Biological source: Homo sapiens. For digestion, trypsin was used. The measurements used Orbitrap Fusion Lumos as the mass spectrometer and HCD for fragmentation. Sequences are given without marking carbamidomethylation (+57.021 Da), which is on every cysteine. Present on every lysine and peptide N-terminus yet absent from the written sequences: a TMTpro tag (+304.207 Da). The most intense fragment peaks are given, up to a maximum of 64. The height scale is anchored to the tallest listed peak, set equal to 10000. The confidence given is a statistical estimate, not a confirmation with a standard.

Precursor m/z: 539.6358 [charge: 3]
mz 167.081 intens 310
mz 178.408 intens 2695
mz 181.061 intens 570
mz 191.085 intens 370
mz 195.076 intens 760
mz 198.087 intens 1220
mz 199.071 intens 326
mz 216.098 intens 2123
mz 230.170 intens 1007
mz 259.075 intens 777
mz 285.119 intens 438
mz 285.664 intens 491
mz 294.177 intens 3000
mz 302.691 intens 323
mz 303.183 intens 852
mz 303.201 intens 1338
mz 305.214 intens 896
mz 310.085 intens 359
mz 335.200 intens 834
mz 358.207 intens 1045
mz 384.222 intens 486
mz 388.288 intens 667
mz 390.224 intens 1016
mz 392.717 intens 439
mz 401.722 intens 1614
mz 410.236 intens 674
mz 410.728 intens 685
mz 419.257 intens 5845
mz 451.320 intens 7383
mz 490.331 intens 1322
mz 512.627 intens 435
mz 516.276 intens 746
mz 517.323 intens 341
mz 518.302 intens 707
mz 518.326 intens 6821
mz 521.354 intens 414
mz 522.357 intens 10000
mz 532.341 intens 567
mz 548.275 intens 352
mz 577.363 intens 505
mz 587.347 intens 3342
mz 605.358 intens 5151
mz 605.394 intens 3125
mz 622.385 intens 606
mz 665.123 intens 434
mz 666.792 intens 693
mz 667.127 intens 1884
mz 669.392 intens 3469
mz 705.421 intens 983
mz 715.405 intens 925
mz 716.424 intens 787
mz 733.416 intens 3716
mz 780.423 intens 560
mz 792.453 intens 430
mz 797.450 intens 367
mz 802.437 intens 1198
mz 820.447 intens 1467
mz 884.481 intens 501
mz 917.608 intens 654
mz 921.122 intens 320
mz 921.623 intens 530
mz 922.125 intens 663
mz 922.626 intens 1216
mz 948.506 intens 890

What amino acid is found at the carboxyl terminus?
Lysine [K].

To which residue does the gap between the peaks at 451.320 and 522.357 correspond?
The peaks are 71.037 apart, matching alanine (A) with residue mass 71.037.

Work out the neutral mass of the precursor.
1615.886 Da, the result of (m/z minus 1.00728) times 3.

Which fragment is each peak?
y(1) +K: 451.320
y(2) +A: 522.357
y(3) +M(ox): 669.392
y(3)++: 335.200
y(4) +Q: 797.450
y(5) +S: 884.481
b(1) +N: 419.257
b(2) +V: 518.326
b(3) +S: 605.358
b(4) +Q: 733.416
b(5) +S: 820.447
b(6) +Q: 948.506
y(3)-CH4SO: 605.394
y(3)-CH4SO++: 303.201
y(4)-NH3: 780.423
b(3)-H2O: 587.347
b(4)-H2O: 715.405
b(5)-H2O: 802.437
a(2): 490.331
a(3): 577.363
a(4): 705.421
a(5): 792.453
prec-CH4SO+++: 518.302
int(SQ-H2O): 198.087
int(SQ): 216.098
cleaved tag: 305.214

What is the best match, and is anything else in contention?
NVSQSQM(ox)AK
Match probability: 0.99

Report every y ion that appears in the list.
y1, y2, y3, y4 and y5.

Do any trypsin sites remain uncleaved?
No.